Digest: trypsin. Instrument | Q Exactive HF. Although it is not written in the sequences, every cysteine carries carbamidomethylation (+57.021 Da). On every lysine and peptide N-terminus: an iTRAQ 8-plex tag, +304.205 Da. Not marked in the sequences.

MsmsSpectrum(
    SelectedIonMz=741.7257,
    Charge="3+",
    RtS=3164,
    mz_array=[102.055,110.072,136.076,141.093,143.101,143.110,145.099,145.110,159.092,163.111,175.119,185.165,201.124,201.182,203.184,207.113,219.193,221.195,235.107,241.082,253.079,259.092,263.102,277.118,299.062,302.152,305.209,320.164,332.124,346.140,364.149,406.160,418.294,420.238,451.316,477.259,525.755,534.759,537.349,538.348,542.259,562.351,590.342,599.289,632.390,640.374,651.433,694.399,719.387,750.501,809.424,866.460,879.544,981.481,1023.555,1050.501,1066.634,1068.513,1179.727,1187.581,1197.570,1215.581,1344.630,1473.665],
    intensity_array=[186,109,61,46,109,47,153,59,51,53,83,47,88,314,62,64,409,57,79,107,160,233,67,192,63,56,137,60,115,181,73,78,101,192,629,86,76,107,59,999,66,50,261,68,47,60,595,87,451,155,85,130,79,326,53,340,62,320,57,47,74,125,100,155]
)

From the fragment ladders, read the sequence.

The precursor has m/z 741.7257 and charge 3+, which gives a neutral mass of 2222.155 Da.

Reading from the C-terminal end, the y series starts at water plus a proton (19.018):
y1 451.316: +432.298 = K(+304.21)
y2 538.348: +87.032 = S
y3 651.433: +113.085 = L/I
y4 750.501: +99.068 = V
y5 879.544: +129.043 = E
Last y -> MH+ (whole peptide): 1343.62 = a gap, not read here

b series, N-terminal residue first, counted from a proton (1.007):
b1 420.238: +419.231 = D with the terminal +304.21
b2 477.259: +57.021 = G
b3 590.342: +113.083 = L/I
b4 719.387: +129.045 = E
b5 866.460: +147.073 = F
b6 981.481: +115.021 = a gap consistent with D
b7 1068.513: +87.032 = S
b8 1215.581: +147.068 = F
b9 1344.630: +129.049 = E
b10 1473.665: +129.035 = E

Combined: DGLEF[115.021]SFEEVLSK. These steps give only the mass of each gap. Each L may be isoleucine.

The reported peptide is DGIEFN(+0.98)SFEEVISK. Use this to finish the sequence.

115.021 = N(+0.98) (calculated 115.027)
Calculated mass 2222.157 Da; observed 2222.155 Da.

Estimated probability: 99%
Marked peaks: 102.055 [imm(E)]; 201.124 [int(IS)]; 207.113 [int(SF-CO)]; 235.107 [int(SF)]; 241.082 [int(EE-H2O)]; 259.092 [int(EE)]; 263.102 [int(FN(+0.98))]; 277.118 [int(EF)]; 305.209 [intact tag]; 346.140 [int(SFE-H2O)]; 364.149 [int(SFE)]; 406.160 [int(FEE)]; 420.238 [b1]; 451.316 [y1]; 477.259 [b2]; 538.348 [y2]; 562.351 [a3]; 590.342 [b3]; 651.433 [y3]; 719.387 [b4]; 750.501 [y4]; 866.460 [b5]; 879.544 [y5]; 981.481 [b6]; 1050.501 [b7-H2O]; 1068.513 [b7]; 1187.581 [a8]; 1197.570 [b8-H2O]; 1215.581 [b8]; 1344.630 [b9]; 1473.665 [b10]